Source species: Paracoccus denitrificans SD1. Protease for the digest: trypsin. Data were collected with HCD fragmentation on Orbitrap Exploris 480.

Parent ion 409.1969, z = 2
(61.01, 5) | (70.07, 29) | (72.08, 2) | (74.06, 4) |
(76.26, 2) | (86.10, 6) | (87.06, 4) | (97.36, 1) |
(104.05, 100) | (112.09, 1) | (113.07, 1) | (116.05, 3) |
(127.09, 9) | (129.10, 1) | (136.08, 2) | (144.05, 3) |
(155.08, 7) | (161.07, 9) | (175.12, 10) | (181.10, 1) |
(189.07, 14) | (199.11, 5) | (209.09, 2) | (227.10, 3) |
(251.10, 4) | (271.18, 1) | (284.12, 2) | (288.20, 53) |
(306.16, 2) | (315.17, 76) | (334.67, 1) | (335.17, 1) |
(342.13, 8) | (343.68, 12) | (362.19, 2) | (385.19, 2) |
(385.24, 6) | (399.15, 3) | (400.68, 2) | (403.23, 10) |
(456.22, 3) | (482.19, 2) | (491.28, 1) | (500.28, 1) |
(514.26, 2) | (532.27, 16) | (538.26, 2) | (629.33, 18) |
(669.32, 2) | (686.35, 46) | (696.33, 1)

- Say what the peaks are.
  y1 +R: 175.12
y2 +I: 288.20
y3 +D: 403.23
y4 +E: 532.27
y5 +P: 629.33
y5(2+): 315.17
y6 +G: 686.35
y6(2+): 343.68
b2 +MG: 189.07
y2-NH3: 271.18
y4-H2O: 514.26
y5-H2O(2+): 306.16
y6-NH3: 669.32
y6-H2O(2+): 334.67
y6-NH3(2+): 335.17
a2: 161.07
prec-NH3(2+): 400.68
internal GP-CO: 127.09
internal GP: 155.08
internal PE-CO: 199.11
internal PE-H2O: 209.09
internal PE: 227.10
internal GPE: 284.12
internal PED: 342.13
internal GPED: 399.15
imm(P): 70.07
imm(L/I): 86.10
imm(M): 104.05
imm(R-NH3): 112.09

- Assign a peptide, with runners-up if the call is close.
  MGPEDIR - confident